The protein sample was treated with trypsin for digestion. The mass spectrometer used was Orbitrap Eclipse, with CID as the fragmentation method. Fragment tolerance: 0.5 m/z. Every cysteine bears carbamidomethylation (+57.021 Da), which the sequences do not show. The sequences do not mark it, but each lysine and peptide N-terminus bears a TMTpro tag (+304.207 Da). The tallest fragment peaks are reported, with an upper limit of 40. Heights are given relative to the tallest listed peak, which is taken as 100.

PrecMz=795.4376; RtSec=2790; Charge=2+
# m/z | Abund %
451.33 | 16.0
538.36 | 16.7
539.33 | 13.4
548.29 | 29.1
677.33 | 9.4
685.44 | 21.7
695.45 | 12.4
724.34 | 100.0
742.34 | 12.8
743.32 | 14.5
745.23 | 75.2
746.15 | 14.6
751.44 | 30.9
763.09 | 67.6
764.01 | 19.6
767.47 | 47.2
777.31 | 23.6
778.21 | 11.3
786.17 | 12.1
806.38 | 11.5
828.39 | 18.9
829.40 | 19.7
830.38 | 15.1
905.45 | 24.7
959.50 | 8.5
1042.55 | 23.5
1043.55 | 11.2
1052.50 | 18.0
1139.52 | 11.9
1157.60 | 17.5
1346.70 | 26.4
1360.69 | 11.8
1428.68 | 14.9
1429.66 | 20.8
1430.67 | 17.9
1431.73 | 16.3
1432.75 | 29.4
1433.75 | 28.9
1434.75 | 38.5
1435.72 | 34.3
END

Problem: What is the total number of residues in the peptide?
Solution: The peptide is 8 residues long.

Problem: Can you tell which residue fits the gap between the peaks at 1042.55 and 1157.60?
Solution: gap=115.05; residue=aspartate (D); residue mass=115.03

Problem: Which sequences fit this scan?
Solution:
1. QDEEVFSK - 0.99

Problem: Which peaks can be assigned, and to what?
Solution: 451.33 = y1, 538.36 = y2, 548.29 = b2, 677.33 = b3, 685.44 = y3, 767.47 = y4-NH3, 806.38 = b4, 905.45 = b5, 1042.55 = y6, 1043.55 = y6 isotope, 1052.50 = b6, 1139.52 = b7, 1157.60 = y7

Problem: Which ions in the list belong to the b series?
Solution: b2, b3, b4, b5, b6 and b7.

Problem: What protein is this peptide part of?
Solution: Cone cGMP-specific 3',5'-cyclic phosphodiesterase subunit alpha' (PDE6C, P51160), residues 208 to 215.

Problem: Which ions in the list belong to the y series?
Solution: y1, y2, y3, y6 and y7.

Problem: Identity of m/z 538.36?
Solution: You are looking at y2 at m/z 538.36, which corresponds to the last 2 residues (SK), charge 1+.